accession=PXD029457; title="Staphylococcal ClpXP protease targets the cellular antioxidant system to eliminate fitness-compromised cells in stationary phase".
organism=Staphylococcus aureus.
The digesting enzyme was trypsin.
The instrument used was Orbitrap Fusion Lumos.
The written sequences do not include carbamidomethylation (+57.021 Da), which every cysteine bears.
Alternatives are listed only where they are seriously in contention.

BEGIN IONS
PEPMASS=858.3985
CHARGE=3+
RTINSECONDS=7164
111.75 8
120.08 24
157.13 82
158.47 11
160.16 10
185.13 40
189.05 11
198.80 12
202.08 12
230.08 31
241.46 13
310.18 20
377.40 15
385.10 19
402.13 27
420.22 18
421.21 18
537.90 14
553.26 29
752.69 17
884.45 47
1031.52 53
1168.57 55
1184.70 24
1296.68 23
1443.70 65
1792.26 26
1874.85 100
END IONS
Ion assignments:
* 310.18 = y(2)
* 553.26 = y(4)
* 884.45 = y(7)
* 1031.52 = y(8)
* 1168.57 = y(9)
* 1443.70 = y(11)
* 1874.85 = y(15)
* 185.13 = b(2)
* 420.22 = y(3)-18
* 421.21 = y(3)-17
* 157.13 = a(2)
* 202.08 = internal ND-28
* 230.08 = internal ND
* 120.08 = imm(F)
Assignment: ALNDGDIDMNAFQHFAFLDQYK
Assignment confidence: probable
Runners-up: nothing close
Share of listed intensity explained: 72%; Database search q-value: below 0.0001; Neutral mass: 2572.174 Da; Order taken from the database: A1-L2, N3-I7, D8-A11, F12-Q13, A16-L18, D19-Q20, Y21-K22